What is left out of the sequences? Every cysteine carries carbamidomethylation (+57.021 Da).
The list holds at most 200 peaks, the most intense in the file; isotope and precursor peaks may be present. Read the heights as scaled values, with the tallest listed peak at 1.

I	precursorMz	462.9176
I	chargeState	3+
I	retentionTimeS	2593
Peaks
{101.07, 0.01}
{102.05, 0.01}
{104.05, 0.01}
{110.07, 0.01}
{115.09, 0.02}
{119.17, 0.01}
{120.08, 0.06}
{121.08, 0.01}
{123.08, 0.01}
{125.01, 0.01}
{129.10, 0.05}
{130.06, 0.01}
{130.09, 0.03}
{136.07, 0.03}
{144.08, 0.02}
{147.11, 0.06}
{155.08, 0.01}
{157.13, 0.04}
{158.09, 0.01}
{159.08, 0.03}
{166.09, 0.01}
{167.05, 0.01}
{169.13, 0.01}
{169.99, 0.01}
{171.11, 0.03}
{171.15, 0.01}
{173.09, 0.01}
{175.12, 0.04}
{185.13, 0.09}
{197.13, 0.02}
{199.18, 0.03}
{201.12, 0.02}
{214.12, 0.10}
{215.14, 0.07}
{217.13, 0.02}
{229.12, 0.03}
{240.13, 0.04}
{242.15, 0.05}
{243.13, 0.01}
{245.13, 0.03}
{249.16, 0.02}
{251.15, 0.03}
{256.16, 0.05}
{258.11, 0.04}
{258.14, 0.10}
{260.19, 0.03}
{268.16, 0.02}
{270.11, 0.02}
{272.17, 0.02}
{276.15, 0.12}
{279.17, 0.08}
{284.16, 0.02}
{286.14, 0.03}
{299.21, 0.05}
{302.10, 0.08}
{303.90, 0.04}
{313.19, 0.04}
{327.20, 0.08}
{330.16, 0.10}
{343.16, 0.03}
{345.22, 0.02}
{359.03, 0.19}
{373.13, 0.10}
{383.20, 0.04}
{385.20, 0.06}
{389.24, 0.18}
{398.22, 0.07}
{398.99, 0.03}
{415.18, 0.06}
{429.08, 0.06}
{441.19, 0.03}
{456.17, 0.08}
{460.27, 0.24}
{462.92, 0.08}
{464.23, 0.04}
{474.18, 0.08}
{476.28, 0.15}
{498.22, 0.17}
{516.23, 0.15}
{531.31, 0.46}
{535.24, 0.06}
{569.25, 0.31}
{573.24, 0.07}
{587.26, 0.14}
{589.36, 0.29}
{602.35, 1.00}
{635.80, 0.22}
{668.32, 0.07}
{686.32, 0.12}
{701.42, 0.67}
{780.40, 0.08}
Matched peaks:
| m/z | ion |
|---|---|
| 147.11 | y1 +K |
| 276.15 | y2 +E |
| 389.24 | y3 +L |
| 460.27 | y4 +A |
| 531.31 | y5 +A |
| 602.35 | y6 +A |
| 701.42 | y7 +V |
| 215.14 | b2 +TL |
| 330.16 | b3 +D |
| 516.23 | b5 +AD |
| 587.26 | b6 +A |
| 129.10 | y1-H2O |
| 130.09 | y1-NH3 |
| 258.14 | y2-H2O |
| 197.13 | b2-H2O |
| 498.22 | b5-H2O |
| 569.25 | b6-H2O |
| 668.32 | b7-H2O |
| 462.92 | precursor+++ |
| 157.13 | int AL-CO |
| 171.11 | int AV |
| 185.13 | int AL |
| 201.12 | int LD-CO |
| 214.12 | int AAA |
| 229.12 | int LD |
| 242.15 | int VAA |
| 243.13 | int LE |
| 256.16 | int AAL |
| 258.11 | int ADA |
| 286.14 | int DAV |
| 302.10 | int DAD |
| 313.19 | int VAAA |
| 327.20 | int AAAL |
| 373.13 | int DADA |
| 385.20 | int DAVV |
| 415.18 | int LDAD |
| 102.05 | Imm-E |
Suggested sequence: TLDADAVVAAALEK
Match confidence: 99%
Modified residues: none; Molecular formula: C60H103N15O22; Error: -6.7 ppm; Matched intensity: 67%; Cleavages seen: 11 of 13; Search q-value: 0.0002; From protein: Glycine cleavage system P-protein N-terminal domain-containing protein (PPAR00522_LOCUS19934, A0A7S0VS26); Residues: 515-528; Residues whose order the peaks leave open: T1-L2, A4-D5

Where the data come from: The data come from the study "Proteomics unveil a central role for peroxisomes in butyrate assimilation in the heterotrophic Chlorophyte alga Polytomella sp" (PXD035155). The sample was sourced from Polytomella sp. SAG 198.80. Experimental condition: strain: SAG 198.80; material: cells; medium: HAP medium with acetate (1 gC/L); time: exponential growth phase. The sample was digested using trypsin. The instrument used was Q Exactive HF.